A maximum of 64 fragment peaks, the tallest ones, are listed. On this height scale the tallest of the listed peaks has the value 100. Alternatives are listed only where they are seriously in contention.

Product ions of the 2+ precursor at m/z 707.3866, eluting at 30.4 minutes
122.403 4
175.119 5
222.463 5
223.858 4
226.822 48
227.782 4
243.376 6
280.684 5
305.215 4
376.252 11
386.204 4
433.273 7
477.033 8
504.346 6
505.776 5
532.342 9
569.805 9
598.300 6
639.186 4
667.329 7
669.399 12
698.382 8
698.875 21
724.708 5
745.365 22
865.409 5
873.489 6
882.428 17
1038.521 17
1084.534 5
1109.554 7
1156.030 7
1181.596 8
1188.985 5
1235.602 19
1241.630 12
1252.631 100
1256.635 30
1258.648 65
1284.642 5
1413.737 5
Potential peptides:
1. (tmtpro)-AGVHFGHQTR, almost certain, 99%
PTMs: a TMTpro tag on the N-terminus; Calculated monoisotopic mass: 1412.7598 Da; Share of listed intensity explained: 31%; Cleavages seen: 9 of 9; Measured neutral mass: 1412.759 Da; Order not fixed by the main ion series: none
Marked peaks:
ion	m/z
y1	175.119
cleaved tag	305.215
b1	376.252
b2	433.273
a3	504.346
b7++	505.776
b3	532.342
b8++	569.805
y5	598.300
b4	669.399
precursor-H2O++	698.382
precursor-NH3++	698.875
y6	745.365
y7-NH3	865.409
b6	873.489
y7	882.428
y9	1038.521

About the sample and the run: The sample was digested using trypsin. The experiment used Orbitrap Fusion Lumos as its mass spectrometer.